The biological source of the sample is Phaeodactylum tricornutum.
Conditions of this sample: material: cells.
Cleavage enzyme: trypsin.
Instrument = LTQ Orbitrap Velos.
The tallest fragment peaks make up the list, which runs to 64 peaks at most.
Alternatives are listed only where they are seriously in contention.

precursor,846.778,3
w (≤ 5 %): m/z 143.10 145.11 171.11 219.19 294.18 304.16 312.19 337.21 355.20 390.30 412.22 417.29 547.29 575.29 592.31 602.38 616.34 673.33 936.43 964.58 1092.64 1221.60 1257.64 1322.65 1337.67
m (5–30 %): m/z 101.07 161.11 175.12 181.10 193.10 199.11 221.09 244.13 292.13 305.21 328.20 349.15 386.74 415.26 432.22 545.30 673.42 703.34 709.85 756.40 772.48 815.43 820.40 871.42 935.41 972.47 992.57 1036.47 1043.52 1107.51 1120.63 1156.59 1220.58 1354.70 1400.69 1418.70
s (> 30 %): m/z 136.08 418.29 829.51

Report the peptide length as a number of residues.
Peptide length = 21 residues.

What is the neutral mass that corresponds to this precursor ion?
A neutral mass of 2537.312 Da follows from (m/z − 1.00728) × 3.

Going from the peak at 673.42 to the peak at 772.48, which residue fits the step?
The interval measures 99.06 and matches valine (V), residue mass 99.07.

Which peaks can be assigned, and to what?
| m/z | ion |
|---|---|
| 175.12 | y(1) +R |
| 304.16 | y(2) +E |
| 432.22 | y(3) +Q |
| 545.30 | y(4) +L |
| 616.34 | y(5) +A |
| 820.40 | y(7) +M[+15.9949]G |
| 935.41 | y(8) +D |
| 1036.47 | y(9) +T |
| 1107.51 | y(10) +A |
| 1220.58 | y(11) +L |
| 1418.70 | y(13) +PT |
| 709.85 | y(13)++ |
| 418.29 | b(1) +[+304.2054]-I |
| 602.38 | b(3) +PS |
| 673.42 | b(4) +A |
| 772.48 | b(5) +V |
| 829.51 | b(6) +G |
| 992.57 | b(7) +Y |
| 1120.63 | b(8) +Q |
| 756.40 | y(7)-CH4SO |
| 972.47 | y(9)-CH4SO |
| 1043.52 | y(10)-CH4SO |
| 1156.59 | y(11)-CH4SO |
| 1257.64 | y(12)-CH4SO |
| 1354.70 | y(13)-CH4SO |
| 1400.69 | y(13)-H2O |
| 390.30 | a(1) |
| 964.58 | a(7) |
| 1092.64 | a(8) |
| 171.11 | int. AV |
| 181.10 | int. PT-H2O |
| 193.10 | int. GY-CO |
| 199.11 | int. PT |
| 221.09 | int. GY |
| 292.13 | int. YQ |
| 294.18 | int. PTL-H2O |
| 312.19 | int. PTL |
| 349.15 | int. GYQ |
| 355.20 | int. PSAV |
| 412.22 | int. PSAVG |
| 101.07 | immonium Q |
| 136.08 | immonium Y |

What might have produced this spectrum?
[+304.2054]-IPSAVGYQPTLATDM[+15.9949]GALQER
Estimated confidence: 99%